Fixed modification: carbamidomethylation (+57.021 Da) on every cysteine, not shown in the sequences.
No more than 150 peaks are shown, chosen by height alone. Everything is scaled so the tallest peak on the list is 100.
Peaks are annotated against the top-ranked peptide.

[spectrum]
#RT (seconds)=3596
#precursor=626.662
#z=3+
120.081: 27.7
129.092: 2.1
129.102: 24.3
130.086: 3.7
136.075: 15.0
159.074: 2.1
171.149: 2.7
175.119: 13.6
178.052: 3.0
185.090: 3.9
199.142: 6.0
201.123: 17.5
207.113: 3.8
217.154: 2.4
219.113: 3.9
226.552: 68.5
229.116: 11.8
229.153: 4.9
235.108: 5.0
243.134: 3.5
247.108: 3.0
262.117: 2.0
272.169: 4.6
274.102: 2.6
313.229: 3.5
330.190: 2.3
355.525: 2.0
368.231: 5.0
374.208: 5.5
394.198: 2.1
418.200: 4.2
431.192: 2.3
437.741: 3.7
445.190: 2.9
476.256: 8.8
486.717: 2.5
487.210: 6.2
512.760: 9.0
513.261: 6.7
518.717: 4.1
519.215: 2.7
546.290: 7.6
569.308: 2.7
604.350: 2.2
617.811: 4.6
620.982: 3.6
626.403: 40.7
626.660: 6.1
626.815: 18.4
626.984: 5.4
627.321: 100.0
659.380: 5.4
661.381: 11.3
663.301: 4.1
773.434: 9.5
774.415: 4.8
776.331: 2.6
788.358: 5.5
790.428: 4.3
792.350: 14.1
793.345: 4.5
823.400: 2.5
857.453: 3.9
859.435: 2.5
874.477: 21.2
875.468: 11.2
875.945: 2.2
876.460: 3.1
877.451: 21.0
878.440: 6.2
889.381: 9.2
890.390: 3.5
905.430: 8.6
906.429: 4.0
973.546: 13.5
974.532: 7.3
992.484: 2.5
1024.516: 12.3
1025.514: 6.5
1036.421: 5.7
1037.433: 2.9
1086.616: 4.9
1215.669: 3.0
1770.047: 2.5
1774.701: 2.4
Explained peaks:
mz,ion
120.081,F immonium
874.477,y7+
792.350,b7+
175.119,y1+
973.546,y8+
773.434,y6+
905.430,b8+
546.290,y4+
626.660,p+++
659.380,y5+
1086.616,y9+
774.415,y13++
418.200,y3+
663.301,b6+
906.429,b8+ iso1
857.453,y7-NH3+
437.741,y7++
620.982,p-NH3+++
1215.669,y10+
274.102,int SDA
823.400,y14-NH3++
330.190,y5++
Sequence: KSDAFNEIVTNLKNER
Est. probability: 0.99
PTMs: none; Molecular formula: C80H132N24O28; Backbone bonds with an ion: 10 of 15; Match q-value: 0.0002; Protein's organism: Fervidobacterium changbaicum; Observed mass: 1876.964 Da

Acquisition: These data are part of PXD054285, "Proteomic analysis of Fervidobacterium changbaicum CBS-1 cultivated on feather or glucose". Biological source: Fervidobacterium changbaicum. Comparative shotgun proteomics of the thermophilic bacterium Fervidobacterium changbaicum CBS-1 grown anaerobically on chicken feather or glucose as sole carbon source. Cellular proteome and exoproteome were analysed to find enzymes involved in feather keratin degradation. Conditions of this sample: strain: CBS-1; genome: CP026721. Cleavage enzyme: trypsin. Which instrument? Orbitrap Exploris 480.